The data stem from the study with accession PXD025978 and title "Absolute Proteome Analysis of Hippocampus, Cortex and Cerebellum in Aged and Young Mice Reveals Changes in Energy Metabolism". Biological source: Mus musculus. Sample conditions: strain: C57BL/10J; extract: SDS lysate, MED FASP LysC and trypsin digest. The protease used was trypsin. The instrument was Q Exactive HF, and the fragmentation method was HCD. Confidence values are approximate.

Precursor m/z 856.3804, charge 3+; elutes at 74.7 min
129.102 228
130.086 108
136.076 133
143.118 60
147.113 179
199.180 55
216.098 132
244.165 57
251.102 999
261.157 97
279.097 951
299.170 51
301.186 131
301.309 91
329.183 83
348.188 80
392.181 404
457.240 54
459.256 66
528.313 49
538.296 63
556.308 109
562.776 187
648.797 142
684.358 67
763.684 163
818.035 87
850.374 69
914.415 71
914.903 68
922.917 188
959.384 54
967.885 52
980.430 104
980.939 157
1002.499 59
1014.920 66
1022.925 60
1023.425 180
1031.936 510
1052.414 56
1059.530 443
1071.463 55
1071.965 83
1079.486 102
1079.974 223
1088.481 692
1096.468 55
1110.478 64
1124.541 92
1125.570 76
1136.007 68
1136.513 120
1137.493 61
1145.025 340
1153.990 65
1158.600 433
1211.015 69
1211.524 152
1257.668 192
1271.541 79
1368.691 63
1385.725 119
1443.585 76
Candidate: DYLLCDYNRDGDSYRSPWSNK
Confidence: 0.99
Modifications: none
Chemical formula: C111H159N31O38S
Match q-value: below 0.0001
From protein: F-actin-capping protein subunit beta (Capzb, P47757)
Residues the ladder does not order: Y7-D10, G11-D12, S13-W18
What each peak is: y1-H2O = 129.102, y1-NH3 = 130.086, imm. Y = 136.076, y1 = 147.113, a2 = 251.102, y2 = 261.157, b2 = 279.097, y3 = 348.188, b3 = 392.181, y9 2+ = 562.776, y11 2+ = 648.797, y19 3+ = 763.684, y20 3+ = 818.035, p-H2O 3+ = 850.374, y15-NH3 2+ = 914.415, y15 2+ = 922.917, y16 2+ = 980.430, y16 2+ isotope = 980.939, y17-H2O 2+ = 1022.925, y17-NH3 2+ = 1023.425, y17 2+ = 1031.936, y18-H2O 2+ = 1079.486, y18-NH3 2+ = 1079.974, y18 2+ = 1088.481, b18 2+ = 1110.478, y9 = 1124.541, y19-H2O 2+ = 1136.007, y19-NH3 2+ = 1136.513, y19 2+ = 1145.025, b19 2+ = 1153.990, b20 2+ = 1211.015, b20 2+ isotope = 1211.524, b10 = 1271.541, b12 = 1443.585